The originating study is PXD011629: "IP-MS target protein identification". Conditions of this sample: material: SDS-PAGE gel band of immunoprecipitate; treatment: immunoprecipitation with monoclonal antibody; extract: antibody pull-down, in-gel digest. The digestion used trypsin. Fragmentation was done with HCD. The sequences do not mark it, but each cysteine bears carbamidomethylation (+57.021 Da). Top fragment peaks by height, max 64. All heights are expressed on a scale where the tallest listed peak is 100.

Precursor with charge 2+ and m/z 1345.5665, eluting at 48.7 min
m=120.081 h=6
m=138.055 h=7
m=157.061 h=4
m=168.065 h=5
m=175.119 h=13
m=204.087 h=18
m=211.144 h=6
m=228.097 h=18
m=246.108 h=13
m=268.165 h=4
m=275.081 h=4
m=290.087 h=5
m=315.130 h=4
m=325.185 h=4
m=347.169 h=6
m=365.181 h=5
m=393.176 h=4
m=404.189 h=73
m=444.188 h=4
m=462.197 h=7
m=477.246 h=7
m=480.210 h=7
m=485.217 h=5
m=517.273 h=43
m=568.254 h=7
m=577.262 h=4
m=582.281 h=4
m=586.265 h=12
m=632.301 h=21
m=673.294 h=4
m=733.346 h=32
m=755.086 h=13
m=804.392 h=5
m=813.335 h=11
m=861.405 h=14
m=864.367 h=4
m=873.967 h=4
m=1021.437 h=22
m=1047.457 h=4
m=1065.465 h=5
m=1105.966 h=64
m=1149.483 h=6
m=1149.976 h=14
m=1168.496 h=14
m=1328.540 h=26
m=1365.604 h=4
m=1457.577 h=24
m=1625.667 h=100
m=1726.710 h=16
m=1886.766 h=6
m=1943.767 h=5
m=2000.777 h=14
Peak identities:
F immonium	120.081
b_2-18	157.061
y_1	175.119
int PL	211.144
b_3-18	228.097
b_3	246.108
int PLG	268.165
int GGC	275.081
int PLGG	325.185
y_3	347.169
a_4	365.181
b_4	393.176
y_4	404.189
b_5-18	462.197
b_5	480.210
int PLGGC	485.217
y_5	517.273
b_6	577.262
int PLGGCT	586.265
y_6	632.301
y_7	733.346
b_9	804.392
y_14(2+)	813.335
y_8	861.405
y_9	1021.437
b_11-18	1047.457
b_11	1065.465
y_20(2+)	1105.966
y_21(2+)	1149.483
y_21(2+) iso1	1149.976
y_10	1168.496
y_11	1328.540
y_12	1457.577
y_14	1625.667
y_15	1726.710
y_17	1943.767
y_18	2000.777
ID: SSAFSPLGGCTPAECFCQTDIGGDR
Est. probability: 0.99
Modified residues: only the fixed ones; Elemental formula: C110H168N32O41S3; Precursor mass error: -0.8 ppm; Intensity explained: 87%; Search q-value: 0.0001; Observed mass: 2689.118 Da; Residues whose order the peaks leave open: S1-A3, P12-A13, G23-D24